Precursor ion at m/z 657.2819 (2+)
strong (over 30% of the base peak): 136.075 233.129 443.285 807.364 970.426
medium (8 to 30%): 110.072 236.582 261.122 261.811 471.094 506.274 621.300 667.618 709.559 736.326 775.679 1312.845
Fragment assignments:
506.274,y4
621.300,y5 +D
736.326,y6 +D
807.364,y7 +A
970.426,y8 +Y
233.129,internal-PY-28
261.122,internal-PY
136.075,Imm-Y
Best candidate: MDPYADDLMSR
Assignment confidence: 0.99
PTMs: none; Precursor mass error: +4.9 ppm; Matched intensity: 69%; Bond coverage: 5 of 10; Protein: Hydrolyase, tartrate beta subunit/fumarate domain-containing protein, Fe-S type (HMPREF9195_01402, A0AA87TEQ4); Position in protein: 453-463; Neutral mass: 1312.549 Da

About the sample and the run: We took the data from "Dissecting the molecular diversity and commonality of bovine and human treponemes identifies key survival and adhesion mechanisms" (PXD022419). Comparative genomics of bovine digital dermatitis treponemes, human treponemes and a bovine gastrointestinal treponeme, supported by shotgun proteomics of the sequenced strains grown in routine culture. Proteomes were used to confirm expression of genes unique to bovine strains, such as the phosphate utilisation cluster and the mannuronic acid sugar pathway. Sample details: material: cell pellet. Proteins were digested with trypsin. Measured on Q Exactive.